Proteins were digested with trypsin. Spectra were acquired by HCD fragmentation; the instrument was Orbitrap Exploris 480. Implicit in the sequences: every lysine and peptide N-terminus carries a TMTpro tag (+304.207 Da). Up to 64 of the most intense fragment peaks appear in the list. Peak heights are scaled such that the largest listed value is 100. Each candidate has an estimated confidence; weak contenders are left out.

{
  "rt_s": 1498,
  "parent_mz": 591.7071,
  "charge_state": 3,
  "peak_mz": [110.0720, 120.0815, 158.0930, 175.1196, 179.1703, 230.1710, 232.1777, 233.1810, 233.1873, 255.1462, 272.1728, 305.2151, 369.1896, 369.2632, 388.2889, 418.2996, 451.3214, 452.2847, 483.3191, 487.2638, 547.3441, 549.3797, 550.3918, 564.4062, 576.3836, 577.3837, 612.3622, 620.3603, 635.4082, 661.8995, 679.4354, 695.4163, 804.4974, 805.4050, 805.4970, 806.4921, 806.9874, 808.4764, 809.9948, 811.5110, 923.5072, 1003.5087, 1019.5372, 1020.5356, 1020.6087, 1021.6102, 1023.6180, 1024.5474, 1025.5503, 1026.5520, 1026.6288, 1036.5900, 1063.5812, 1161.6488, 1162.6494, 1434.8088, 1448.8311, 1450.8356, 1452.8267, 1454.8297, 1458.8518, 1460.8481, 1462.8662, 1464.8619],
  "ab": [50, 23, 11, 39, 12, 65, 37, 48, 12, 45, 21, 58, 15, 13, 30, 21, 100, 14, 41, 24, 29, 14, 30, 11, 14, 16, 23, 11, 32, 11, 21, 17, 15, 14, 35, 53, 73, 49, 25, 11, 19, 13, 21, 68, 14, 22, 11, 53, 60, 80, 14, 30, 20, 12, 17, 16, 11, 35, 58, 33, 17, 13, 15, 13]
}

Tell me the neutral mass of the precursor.
1772.099 Da, where the mass equals 3 times (m/z − 1.00728).

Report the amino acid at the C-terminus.
Lysine, K.

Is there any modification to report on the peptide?
No modification to report.

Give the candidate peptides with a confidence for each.
1. KLDEEVK, near certain

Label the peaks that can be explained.
tag ion (305.2151) | b1 2+ (369.2632) | y1 (451.3214) | b3 2+ (483.3191) | y2 (550.3918) | b5 2+ (612.3622) | b6 2+ (661.8995) | y3 (679.4354) | y4 (808.4764) | y5 (923.5072) | y6 (1036.5900)